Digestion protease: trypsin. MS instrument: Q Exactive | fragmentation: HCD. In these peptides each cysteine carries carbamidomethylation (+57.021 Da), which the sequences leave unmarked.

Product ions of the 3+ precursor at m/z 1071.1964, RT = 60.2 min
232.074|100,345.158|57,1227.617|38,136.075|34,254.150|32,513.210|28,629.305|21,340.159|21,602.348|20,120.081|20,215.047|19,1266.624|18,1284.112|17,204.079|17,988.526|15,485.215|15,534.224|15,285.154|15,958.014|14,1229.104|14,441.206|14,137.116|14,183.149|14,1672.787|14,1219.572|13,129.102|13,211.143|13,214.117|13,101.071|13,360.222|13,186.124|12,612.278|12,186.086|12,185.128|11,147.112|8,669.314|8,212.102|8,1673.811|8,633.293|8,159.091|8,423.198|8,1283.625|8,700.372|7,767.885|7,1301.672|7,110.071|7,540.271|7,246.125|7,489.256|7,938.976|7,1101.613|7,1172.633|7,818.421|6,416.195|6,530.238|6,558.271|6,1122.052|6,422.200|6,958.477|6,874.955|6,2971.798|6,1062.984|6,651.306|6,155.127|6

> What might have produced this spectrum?
ACIANVEPNQTVEINEQEALEEKLENVK, 99%

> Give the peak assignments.
147.112	y1
360.222	y3
602.348	y5
988.526	y8
1101.613	y9
1227.617	y21 2+
232.074	b2
345.158	b3
416.195	b4
530.238	b5
629.305	b6
129.102	y1-H2O
1283.625	y22-NH3 2+
513.210	b5-NH3
612.278	b6-NH3
204.079	a2
185.128	internal IA
186.086	internal AN
186.124	internal NV-CO
212.102	internal PN
214.117	internal NV
285.154	internal ANV
340.159	internal PNQ
441.206	internal PNQT
540.271	internal PNQTV
669.314	internal PNQTVE
101.071	immonium Q

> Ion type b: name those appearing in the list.
b2, b3, b4, b5 and b6.

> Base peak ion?
Identity of m/z 232.074: b2 - the first 2 residues (AC), charge 1+.

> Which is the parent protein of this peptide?
Centromere protein O (CENPO, Q9BU64), residues 75 to 102.

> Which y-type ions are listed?
y1, y3, y5, y8, y9 and y21.